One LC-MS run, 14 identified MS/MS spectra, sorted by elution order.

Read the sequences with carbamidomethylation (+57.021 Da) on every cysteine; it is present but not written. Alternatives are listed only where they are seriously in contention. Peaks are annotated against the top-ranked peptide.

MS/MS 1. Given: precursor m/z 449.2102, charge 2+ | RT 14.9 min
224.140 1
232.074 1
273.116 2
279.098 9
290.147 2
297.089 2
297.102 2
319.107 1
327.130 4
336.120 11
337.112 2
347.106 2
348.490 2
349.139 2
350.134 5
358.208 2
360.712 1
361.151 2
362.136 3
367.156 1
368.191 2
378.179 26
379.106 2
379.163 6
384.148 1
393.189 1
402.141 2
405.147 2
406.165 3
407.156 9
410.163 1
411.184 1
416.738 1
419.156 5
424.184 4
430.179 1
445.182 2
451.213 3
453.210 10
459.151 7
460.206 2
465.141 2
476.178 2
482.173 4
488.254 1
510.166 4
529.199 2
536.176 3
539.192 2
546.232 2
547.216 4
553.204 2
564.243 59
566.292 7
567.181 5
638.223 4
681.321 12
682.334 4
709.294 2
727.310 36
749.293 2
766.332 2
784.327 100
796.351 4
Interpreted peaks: internal AC at 232.074, internal YD at 279.098, internal GYD at 336.120, internal YDA at 350.134, y3-NH3 at 361.151, y3 at 378.179, y7-NH3++ at 384.148, internal GYDA at 407.156, internal YDAC at 510.166, y5-H2O at 546.232, y5-NH3 at 547.216, y5 at 564.243, y6-H2O at 709.294, y6 at 727.310, y7-H2O at 766.332, y7 at 784.327
Assignment: LGYDACAK
Chance of being right: 98%
Alternative assignments: none in contention
Intensity explained: 66%
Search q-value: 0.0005
Further peaks fit a co-eluting peptide: TDDLYDR/2 at m/z 449.20, with y2 at 290.147, y3 at 453.210, y4 at 566.292, y5 at 681.321, y6 at 796.351

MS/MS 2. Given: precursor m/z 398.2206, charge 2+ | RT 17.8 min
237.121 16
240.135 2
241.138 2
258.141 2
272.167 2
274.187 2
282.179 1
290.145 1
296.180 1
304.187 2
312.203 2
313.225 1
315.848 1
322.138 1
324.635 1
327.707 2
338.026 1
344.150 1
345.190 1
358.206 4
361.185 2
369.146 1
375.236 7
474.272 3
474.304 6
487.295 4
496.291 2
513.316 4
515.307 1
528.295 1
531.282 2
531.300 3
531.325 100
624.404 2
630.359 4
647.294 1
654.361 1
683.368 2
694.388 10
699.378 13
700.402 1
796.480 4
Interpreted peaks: a2 at 237.121, y2 at 274.187, b3 at 322.138, y3-NH3 at 358.206, y3 at 375.236, y4 at 474.304, y5-H2O at 513.316, y5 at 531.325, y6 at 694.388
Assignment: TYGVTVR
Chance of being right: 99%
Alternative assignments: none in contention
Intensity explained: 68%
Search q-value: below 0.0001

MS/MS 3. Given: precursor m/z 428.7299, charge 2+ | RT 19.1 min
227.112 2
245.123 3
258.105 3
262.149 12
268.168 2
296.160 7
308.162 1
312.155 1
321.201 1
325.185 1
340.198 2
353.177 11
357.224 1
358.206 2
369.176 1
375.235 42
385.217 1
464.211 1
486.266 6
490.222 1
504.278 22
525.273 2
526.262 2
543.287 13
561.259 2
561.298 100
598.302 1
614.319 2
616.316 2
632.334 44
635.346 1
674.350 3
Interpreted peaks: a3 at 268.168, b3 at 296.160, y3-H2O at 357.224, y3-NH3 at 358.206, y3 at 375.235, b5-H2O at 464.211, y4-H2O at 486.266, y4 at 504.278, y5-H2O at 543.287, y5 at 561.298
Assignment: TPPGESLR
Chance of being right: 90%
Alternative assignments: none in contention
Intensity explained: 66%
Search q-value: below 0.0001

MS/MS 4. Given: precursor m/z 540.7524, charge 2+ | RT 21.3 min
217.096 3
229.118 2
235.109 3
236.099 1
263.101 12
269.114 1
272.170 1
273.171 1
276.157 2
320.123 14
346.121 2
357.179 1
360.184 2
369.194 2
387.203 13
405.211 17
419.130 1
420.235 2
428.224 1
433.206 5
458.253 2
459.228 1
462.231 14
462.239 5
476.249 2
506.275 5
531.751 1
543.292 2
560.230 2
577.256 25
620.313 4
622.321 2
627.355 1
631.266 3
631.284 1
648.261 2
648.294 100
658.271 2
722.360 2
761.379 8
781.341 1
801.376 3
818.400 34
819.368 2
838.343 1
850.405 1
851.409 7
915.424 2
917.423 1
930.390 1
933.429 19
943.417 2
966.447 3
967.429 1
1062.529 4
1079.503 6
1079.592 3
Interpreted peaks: a2 at 235.109, b2 at 263.101, b3 at 320.123, internal DGIA at 357.179, y3-H2O at 387.203, y3 at 405.211, b4 at 433.206, y4 at 462.231, prec-H2O++ at 531.751, y5-NH3 at 560.230, y5 at 577.256, y6-NH3 at 631.266, y6 at 648.294, y7 at 761.379, y8-NH3 at 801.376, y8 at 818.400, y9-H2O at 915.424, y9 at 933.429
Assignment: FDGIADGETR
Chance of being right: 99%
Alternative assignments: none in contention
Intensity explained: 77%
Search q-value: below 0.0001

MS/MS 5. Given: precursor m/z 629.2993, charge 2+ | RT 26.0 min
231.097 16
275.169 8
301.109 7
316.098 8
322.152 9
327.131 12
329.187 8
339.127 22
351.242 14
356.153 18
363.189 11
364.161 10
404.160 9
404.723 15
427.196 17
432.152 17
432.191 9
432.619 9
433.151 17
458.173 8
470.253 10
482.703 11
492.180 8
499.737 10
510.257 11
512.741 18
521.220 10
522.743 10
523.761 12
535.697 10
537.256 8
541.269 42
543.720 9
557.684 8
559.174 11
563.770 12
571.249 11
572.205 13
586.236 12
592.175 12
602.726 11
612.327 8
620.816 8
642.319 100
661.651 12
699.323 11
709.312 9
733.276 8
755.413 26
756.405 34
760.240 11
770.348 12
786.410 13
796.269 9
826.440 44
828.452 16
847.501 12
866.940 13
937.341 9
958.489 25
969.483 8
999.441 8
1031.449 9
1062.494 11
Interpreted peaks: b4 at 301.109, y3 at 329.187, a5 at 404.160, y8-H2O++ at 404.723, y4-NH3 at 427.196, b5 at 432.152, y5 at 541.269, y6 at 642.319, b8-H2O at 699.323, y7 at 755.413, y8 at 826.440
Assignment: DGGAMAITPDGPR
Chance of being right: 99%
Alternative assignments: none in contention
Intensity explained: 32%
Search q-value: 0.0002

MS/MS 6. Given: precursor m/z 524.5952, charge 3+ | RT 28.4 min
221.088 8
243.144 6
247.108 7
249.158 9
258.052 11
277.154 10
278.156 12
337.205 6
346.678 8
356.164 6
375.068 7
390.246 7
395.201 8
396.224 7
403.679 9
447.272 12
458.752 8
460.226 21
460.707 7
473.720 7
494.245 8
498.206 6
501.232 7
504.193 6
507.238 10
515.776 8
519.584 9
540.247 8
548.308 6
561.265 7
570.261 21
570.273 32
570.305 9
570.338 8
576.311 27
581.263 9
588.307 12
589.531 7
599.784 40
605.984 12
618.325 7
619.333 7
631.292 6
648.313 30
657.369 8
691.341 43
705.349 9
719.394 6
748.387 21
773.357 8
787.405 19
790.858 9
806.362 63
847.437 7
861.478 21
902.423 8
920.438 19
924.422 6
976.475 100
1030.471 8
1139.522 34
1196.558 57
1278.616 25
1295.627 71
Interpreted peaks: a2 at 249.158, b2 at 277.154, y3 at 390.246, y7++ at 403.679, y4 at 447.272, y8++ at 460.226, y10-H2O++ at 561.265, y10++ at 570.273, y5 at 576.311, y12++ at 648.313, y6 at 691.341, y7 at 806.362, y8-NH3 at 902.423, y9 at 976.475, y10 at 1139.522, y11 at 1196.558, y12-NH3 at 1278.616, y12 at 1295.627
Assignment: YLVGYGLDDEGKSR
Chance of being right: 99%
Alternative assignments: none in contention
Intensity explained: 56%
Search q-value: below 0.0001

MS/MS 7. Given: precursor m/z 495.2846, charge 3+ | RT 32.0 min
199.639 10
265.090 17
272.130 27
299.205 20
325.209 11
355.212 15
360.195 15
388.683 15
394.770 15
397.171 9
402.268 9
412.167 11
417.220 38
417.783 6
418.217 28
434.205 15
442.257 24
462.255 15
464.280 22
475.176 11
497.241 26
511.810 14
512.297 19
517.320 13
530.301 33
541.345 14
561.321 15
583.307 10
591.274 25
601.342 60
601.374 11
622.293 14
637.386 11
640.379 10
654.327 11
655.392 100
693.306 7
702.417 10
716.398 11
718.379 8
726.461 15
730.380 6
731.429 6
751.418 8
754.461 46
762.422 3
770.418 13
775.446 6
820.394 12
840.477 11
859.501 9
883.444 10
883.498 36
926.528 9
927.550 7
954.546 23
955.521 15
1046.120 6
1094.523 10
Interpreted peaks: y3-NH3 at 272.130, y4 at 360.195, y5 at 417.220, b9++ at 442.257, y6 at 530.301, b5 at 541.345, y7 at 601.342, b7-H2O at 637.386, b7 at 655.392, a8 at 726.461, y8 at 730.380, b8 at 754.461, b9 at 883.498, b10 at 954.546
Assignment: RASIIGGVEAIGAGGR
Chance of being right: 90%
Alternative assignments: none in contention
Intensity explained: 45%
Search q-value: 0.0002

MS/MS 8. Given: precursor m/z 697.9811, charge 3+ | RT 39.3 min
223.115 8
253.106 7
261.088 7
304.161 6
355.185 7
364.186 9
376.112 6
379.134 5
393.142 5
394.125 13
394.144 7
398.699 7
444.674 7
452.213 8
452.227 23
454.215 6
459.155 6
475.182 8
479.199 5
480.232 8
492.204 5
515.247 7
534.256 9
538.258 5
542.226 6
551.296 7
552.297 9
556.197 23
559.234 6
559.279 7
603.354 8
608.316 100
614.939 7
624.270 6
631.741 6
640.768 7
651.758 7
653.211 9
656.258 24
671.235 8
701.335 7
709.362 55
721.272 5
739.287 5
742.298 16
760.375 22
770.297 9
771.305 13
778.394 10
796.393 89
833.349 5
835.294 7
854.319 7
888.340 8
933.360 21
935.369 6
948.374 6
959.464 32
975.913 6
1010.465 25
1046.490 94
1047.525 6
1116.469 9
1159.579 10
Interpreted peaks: y6++ at 355.185, internal YLS at 364.186, internal DYN at 393.142, internal DYD at 394.125, y7++ at 398.699, y3 at 452.227, b4-H2O at 475.182, y8++ at 480.232, y4 at 551.296, y5 at 608.316, b5 at 656.258, y6 at 709.362, b6 at 770.297, y7-H2O at 778.394, y7 at 796.393, b7 at 933.360, y8 at 959.464, y9 at 1046.490, b9-NH3 at 1116.469, y10 at 1159.579
Assignment: VDYDYNYLSYSTGVNYR
Chance of being right: 99%
Alternative assignments: none in contention
Intensity explained: 60%
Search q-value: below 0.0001

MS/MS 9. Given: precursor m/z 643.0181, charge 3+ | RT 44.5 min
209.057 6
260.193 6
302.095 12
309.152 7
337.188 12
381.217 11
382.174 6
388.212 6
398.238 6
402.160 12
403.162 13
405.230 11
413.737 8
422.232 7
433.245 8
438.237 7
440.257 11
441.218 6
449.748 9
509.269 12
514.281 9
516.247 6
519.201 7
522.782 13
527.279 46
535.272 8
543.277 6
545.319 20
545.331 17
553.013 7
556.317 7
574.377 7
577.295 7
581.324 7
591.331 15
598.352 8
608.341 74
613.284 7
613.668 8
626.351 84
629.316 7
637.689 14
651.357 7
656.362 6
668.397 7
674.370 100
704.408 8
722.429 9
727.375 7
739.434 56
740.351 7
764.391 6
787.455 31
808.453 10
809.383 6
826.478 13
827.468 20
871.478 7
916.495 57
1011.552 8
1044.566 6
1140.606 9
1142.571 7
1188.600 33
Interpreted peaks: y2 at 260.193, b4-H2O at 309.152, internal SGQE at 402.160, y8-H2O++ at 449.748, b6-H2O at 509.269, y9++ at 522.782, b6 at 527.279, y5 at 545.331, a7 at 598.352, b7-H2O at 608.341, b7 at 626.351, y12++ at 651.357, y6-H2O at 656.362, y6 at 674.370, b8 at 739.434, y7 at 787.455, b9-H2O at 808.453, b9 at 826.478, y17-NH3++ at 871.478, y8 at 916.495, b11 at 1011.552, y9 at 1044.566, b12 at 1140.606, y11 at 1188.600
Assignment: APASVTVISGQEIEDGLIK
Chance of being right: 99%
Alternative assignments: none in contention
Intensity explained: 65%
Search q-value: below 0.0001

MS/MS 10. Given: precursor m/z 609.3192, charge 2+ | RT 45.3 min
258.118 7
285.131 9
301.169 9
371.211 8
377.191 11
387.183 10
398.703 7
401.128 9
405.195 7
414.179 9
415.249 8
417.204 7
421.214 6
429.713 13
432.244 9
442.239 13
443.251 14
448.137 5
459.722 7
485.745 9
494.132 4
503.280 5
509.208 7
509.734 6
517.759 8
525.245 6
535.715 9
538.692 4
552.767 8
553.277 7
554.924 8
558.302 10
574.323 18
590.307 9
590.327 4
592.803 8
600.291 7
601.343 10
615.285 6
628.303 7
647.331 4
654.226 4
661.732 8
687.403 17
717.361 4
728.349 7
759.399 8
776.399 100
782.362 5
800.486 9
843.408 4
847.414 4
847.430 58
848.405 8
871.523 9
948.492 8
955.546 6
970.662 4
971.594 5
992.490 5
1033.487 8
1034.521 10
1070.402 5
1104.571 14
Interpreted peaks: b3 at 371.211, y4 at 432.244, b4 at 442.239, y5 at 503.280, y10++ at 552.767, y6 at 590.307, y7 at 776.399, y8 at 847.430
Assignment: IAWAWSALGDK
Chance of being right: 99%
Alternative assignments: none in contention
Intensity explained: 33%
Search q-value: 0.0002

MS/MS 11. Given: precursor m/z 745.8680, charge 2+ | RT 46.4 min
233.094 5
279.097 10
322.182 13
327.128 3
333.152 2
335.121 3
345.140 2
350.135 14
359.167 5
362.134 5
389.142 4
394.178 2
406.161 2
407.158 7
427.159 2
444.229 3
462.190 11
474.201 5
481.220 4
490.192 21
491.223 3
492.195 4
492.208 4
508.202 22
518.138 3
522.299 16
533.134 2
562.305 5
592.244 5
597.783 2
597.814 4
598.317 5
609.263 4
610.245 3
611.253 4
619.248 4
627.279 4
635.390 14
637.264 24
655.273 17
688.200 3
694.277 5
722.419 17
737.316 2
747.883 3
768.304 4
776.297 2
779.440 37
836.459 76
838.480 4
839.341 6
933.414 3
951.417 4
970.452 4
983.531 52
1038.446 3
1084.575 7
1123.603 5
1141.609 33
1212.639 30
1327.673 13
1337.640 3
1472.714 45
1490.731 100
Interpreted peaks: b2 at 279.097, y2 at 322.182, internal DAGT at 345.140, b3 at 350.135, b4-H2O at 389.142, b4 at 407.158, b5-H2O at 490.192, b5 at 508.202, y4 at 522.299, y11-H2O++ at 562.305, y12-H2O++ at 597.814, y12-NH3++ at 598.317, a6 at 627.279, y5 at 635.390, b6-H2O at 637.264, b6 at 655.273, b7-H2O at 694.277, y6 at 722.419, y7 at 779.440, y8 at 836.459, b10-H2O at 951.417, y9 at 983.531, b11-H2O at 1038.446, y10 at 1084.575, y11-H2O at 1123.603, y11 at 1141.609, y12 at 1212.639, y13 at 1327.673, prec at 1490.731
Assignment: YDAGTFGGSISLFR
Chance of being right: 99%
Alternative assignments: none in contention
Intensity explained: 77%
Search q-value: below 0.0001

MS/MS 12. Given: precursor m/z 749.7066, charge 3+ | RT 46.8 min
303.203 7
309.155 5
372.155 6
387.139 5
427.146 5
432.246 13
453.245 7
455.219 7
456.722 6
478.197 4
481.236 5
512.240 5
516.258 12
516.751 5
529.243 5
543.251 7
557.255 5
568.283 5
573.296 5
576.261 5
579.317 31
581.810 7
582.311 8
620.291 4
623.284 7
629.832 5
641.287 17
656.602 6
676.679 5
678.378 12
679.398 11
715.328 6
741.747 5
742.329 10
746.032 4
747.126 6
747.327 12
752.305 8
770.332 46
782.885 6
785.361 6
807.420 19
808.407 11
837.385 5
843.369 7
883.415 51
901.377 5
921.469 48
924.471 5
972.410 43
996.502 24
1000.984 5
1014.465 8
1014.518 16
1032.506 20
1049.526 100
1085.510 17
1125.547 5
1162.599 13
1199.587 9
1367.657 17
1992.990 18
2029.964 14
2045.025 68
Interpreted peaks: y3 at 303.203, internal QNE at 372.155, y4 at 432.246, y9-H2O++ at 516.258, y9-NH3++ at 516.751, b6 at 529.243, y10-NH3++ at 573.296, y5 at 579.317, y10++ at 581.810, y10++ 13C at 582.311, y11-NH3++ at 629.832, y6 at 678.378, y7 at 807.420, b9 at 843.369, y8 at 921.469, b10 at 972.410, y9-NH3 at 1032.506, y9 at 1049.526, y10 at 1162.599, y19 at 2045.025
Assignment: AMPAGTQDAELIQNEVFEVGK
Chance of being right: 99%
Alternative assignments: none in contention
Intensity explained: 49%
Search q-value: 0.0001

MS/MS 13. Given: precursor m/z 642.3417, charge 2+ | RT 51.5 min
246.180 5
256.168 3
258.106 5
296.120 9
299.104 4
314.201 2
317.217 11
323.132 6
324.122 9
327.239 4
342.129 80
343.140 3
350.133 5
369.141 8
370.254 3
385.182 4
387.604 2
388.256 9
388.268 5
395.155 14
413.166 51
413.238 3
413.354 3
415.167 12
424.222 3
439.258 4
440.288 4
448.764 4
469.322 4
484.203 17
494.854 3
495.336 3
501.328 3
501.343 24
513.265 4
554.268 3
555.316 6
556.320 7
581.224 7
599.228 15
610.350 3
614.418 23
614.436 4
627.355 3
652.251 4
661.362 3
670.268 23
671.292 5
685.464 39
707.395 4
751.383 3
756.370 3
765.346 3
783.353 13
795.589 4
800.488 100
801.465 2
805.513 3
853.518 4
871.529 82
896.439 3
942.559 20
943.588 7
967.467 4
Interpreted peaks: y2 at 246.180, internal AAD at 258.106, y3 at 317.217, b3-H2O at 324.122, b3 at 342.129, y4 at 388.256, b4-H2O at 395.155, b4 at 413.166, internal DALL at 413.238, b5 at 484.203, y5 at 501.343, b6-H2O at 581.224, b6 at 599.228, y6 at 614.418, b7-H2O at 652.251, b7 at 670.268, y7 at 685.464, b8-H2O at 765.346, b8 at 783.353, y8 at 800.488, y9-H2O at 853.518, y9 at 871.529, b9 at 896.439, y10 at 942.559, b10 at 967.467
Assignment: (-17.03)-QTEAADALLAAVK
Chance of being right: 99%
Alternative assignments: none in contention
Intensity explained: 78%
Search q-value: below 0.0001

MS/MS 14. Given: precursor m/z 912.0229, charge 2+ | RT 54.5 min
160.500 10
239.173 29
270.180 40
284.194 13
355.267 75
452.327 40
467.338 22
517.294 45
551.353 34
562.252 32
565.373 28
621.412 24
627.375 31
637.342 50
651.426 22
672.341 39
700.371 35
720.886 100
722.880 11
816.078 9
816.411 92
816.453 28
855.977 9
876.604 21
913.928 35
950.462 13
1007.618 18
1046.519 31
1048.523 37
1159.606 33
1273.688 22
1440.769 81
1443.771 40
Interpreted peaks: internal LGV at 270.180, b3 at 284.194, y5 at 517.294, b6 at 551.353, y14++ at 720.886, y8 at 816.411, b9 at 876.604, b10 at 1007.618, y10 at 1046.519, y11 at 1159.606, y14 at 1440.769
Assignment: LLGVPALIVMPSDSPSVK
Chance of being right: 90%
Alternative assignments: none in contention
Intensity explained: 44%
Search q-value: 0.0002

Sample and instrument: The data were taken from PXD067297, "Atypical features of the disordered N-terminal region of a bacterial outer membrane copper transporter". The sample was prepared from Caulobacter vibrioides NA1000. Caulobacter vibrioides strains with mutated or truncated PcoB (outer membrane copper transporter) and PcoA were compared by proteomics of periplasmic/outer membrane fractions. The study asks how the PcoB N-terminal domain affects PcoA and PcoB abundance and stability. Recorded for this sample: strain: NA1000; medium: PYE. The digest was prepared with trypsin. Instrument for these spectra: timsTOF Pro.